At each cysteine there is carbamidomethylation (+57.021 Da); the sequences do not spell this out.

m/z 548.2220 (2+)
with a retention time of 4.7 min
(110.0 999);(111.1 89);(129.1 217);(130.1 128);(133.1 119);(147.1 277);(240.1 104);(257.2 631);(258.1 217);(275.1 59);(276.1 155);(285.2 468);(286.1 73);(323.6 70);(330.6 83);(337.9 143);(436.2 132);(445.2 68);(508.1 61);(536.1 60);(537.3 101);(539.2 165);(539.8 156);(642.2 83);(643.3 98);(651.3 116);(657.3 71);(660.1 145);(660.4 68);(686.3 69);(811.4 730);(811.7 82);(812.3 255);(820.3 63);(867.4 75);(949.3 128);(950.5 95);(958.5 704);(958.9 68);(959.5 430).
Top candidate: HFCNTCEK (confidence 99%)
Elemental formula: C44H66N14O15S2
Calculated monoisotopic mass: 1094.4274 Da
Mass error: +1.9 ppm
Matched intensity: 56%
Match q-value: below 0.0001
Protein: Zinc-ribbon domain-containing protein (Nmar_0209, A9A2X7)
Measured neutral mass: 1094.429 Da
Order not fixed by the main ion series: none
Annotated peaks:
(110.0 999) [?];(111.1 89) [?];(129.1 217) [y1-H2O];(130.1 128) [?];(133.1 119) [?];(147.1 277) [y1];(240.1 104) [?];(257.2 631) [a2];(258.1 217) [?];(275.1 59) [?];(276.1 155) [y2];(285.2 468) [b2];(286.1 73) [?];(323.6 70) [?];(330.6 83) [b5++];(337.9 143) [?];(436.2 132) [y3];(445.2 68) [b3];(508.1 61) [?];(536.1 60) [?];(537.3 101) [y4];(539.2 165) [p-H2O++];(539.8 156) [?];(642.2 83) [b5-H2O];(643.3 98) [b5-NH3];(651.3 116) [y5];(657.3 71) [?];(660.1 145) [?];(660.4 68) [b5];(686.3 69) [?];(811.4 730) [y6];(811.7 82) [?];(812.3 255) [?];(820.3 63) [b6];(867.4 75) [?];(949.3 128) [b7];(950.5 95) [b7 M+1];(958.5 704) [y7];(958.9 68) [?];(959.5 430) [?].

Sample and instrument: Species: Nitrosopumilus maritimus SCM1. The sample: strain: SCM1; material: whole cells; medium: trace metal clean medium with 1 mM ammonia. Proteolytic enzyme: trypsin. The experiment used Orbitrap Fusion as its mass spectrometer. The fragment scans are low resolution (about ±0.5 m/z).